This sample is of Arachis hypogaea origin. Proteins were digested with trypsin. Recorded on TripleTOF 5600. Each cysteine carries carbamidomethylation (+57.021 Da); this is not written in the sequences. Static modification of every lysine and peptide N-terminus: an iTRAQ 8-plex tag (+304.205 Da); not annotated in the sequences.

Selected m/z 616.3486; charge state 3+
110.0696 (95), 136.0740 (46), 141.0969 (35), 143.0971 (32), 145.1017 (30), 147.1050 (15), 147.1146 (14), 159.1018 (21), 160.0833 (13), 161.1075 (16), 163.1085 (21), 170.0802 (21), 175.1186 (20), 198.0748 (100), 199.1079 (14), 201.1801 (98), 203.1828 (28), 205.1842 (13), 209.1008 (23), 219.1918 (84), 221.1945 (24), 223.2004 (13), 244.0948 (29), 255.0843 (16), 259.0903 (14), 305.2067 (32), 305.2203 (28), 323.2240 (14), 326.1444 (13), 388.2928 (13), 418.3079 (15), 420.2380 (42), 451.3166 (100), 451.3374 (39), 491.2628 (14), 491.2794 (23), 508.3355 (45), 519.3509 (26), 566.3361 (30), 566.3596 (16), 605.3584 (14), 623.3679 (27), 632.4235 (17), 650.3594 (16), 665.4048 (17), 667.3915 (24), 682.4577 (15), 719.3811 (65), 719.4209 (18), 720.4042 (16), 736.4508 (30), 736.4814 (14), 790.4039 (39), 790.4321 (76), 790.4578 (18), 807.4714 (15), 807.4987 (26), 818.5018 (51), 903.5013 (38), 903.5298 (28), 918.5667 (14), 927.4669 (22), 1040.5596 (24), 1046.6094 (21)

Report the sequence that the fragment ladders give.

Neutral precursor mass: 1846.024 Da, from m/z 616.3486 at charge 3+.

y ions, from the C-terminus, starting at water plus a proton (19.018):
y1 451.3166: +432.2988 = K(+304.21)
y2 508.3355: +57.0189 = G
y3 623.3679: +115.0324 = D
y4 736.4508: +113.0829 = L/I
y5 807.4987: +71.0479 = A
Subtract the last y ion from the whole peptide (MH+): 1039.53 = a gap, left open

b ions, from the N-terminus, starting at a proton (1.007):
b1 420.2380: +419.2307 = D with the terminal +304.21
b2 491.2794: +71.0414 = A
b4 719.3811: +228.1017 = a gap that could be D + L/I, or E + V, or M + P, or N + N
b5 790.4321: +71.0510 = A
b6 903.5013: +113.0692 = L/I
b7 1040.5596: +137.0583 = H

Combined: DA[228.1017]ALHALDGK. These steps give only the mass of each gap. I and L are not distinguished.

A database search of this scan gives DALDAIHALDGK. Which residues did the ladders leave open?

228.1017 Da is LD, whose residues add up to 228.111.
Whole peptide: calculated 1846.041 Da, measured 1846.024.

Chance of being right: 0.99
Fragment matches:
mz,ion
110.0696,imm H
420.2380,b1
451.3166,y1
491.2794,b2
508.3355,y2
605.3584,y3-H2O
623.3679,y3
719.3811,b4
719.4209,y4-NH3
736.4508,y4
790.4321,b5
790.4578,y5-NH3
807.4987,y5
903.5013,b6
1040.5596,b7